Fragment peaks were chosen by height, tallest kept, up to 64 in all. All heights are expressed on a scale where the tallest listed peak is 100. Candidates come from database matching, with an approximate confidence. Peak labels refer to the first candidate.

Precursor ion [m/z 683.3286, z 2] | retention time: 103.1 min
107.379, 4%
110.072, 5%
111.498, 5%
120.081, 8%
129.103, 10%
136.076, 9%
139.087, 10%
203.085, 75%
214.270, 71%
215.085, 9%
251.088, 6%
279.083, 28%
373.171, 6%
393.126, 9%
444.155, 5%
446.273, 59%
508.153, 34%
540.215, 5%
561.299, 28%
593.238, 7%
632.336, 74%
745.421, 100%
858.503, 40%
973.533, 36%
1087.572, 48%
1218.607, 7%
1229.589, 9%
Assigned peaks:
y4+	446.273
y5+ +D	561.299
y6+ +A	632.336
y7+ +I	745.421
y8+ +I	858.503
y9+ +D	973.533
y10+ +N	1087.572
y11+ +M	1218.607
b2+ +M(+15.99)M	279.083
b3+ +N	393.126
b4+ +D	508.153
b2-CH4SO+	215.085
b4-CH4SO+	444.155
a2+	251.088
Match: M(+15.99)MNDIIADGLTR
Assignment confidence: fair
Lower-ranked matches: MM(+15.99)NDIIADGLTR, speculative
Source protein: Small ribosomal subunit protein uS8 (rpsH, B9L6L9)
Protein positions: 1-12
Neutral mass: 1364.643 Da

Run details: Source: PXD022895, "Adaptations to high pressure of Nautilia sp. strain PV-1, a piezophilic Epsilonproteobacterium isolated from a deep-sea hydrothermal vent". Material from Nautilia sp. PV-1 was analysed. Sample details: strain: PV-1; material: cells; genome: NZ_CP026530. Peptides were generated by digestion with trypsin. Spectrometer: Q Exactive HF.